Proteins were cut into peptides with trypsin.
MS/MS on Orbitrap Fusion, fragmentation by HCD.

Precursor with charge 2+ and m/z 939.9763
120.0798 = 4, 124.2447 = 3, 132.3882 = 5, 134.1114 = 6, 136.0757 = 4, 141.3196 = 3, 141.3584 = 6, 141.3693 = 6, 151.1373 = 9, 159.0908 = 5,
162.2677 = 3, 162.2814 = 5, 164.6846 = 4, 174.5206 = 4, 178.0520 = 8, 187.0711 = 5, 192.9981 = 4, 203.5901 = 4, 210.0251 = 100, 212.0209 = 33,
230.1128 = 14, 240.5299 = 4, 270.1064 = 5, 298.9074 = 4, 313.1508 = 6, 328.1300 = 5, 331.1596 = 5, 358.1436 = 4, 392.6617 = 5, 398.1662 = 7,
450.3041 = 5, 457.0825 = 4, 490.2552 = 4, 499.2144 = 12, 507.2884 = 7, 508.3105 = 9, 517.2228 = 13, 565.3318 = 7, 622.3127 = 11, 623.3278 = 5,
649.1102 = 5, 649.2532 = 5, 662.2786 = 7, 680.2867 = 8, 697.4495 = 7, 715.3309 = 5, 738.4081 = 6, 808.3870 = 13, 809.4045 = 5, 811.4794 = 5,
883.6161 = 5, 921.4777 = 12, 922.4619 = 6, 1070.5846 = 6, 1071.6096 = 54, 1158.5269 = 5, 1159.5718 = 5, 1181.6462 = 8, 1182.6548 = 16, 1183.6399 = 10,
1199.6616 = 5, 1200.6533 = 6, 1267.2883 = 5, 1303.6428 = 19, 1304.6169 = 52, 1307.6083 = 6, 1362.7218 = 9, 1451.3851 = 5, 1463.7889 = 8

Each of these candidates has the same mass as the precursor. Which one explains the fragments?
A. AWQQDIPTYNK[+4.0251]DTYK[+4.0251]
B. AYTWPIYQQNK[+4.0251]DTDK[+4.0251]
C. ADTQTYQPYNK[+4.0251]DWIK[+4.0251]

C fits best. Match counts for b and y ions: 1 for A, 1 for B and 13 for C.

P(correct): 0.99
Peak labels: 134.1114 (y1-NH3+); 136.0757 (Imm-Y); 151.1373 (y1+); 159.0908 (Imm-W); 187.0711 (b2+); 270.1064 (b3-H2O+); 313.1508 (internal TQT-H2O); 331.1596 (internal TQT); 398.1662 (b4-H2O+); 450.3041 (y3+); 499.2144 (b5-H2O+); 507.2884 (internal PYNK[+4.0251]); 517.2228 (b5+); 565.3318 (y4+); 622.3127 (internal PYNK[+4.0251]D); 662.2786 (b6-H2O+); 680.2867 (b6+); 697.4495 (y5+); 715.3309 (b12++); 808.3870 (internal PYNK[+4.0251]DW); 811.4794 (y6+); 1071.6096 (y8+); 1181.6462 (y9-H2O+); 1182.6548 (y9-NH3+); 1199.6616 (y9+); 1362.7218 (y10+); 1463.7889 (y11+)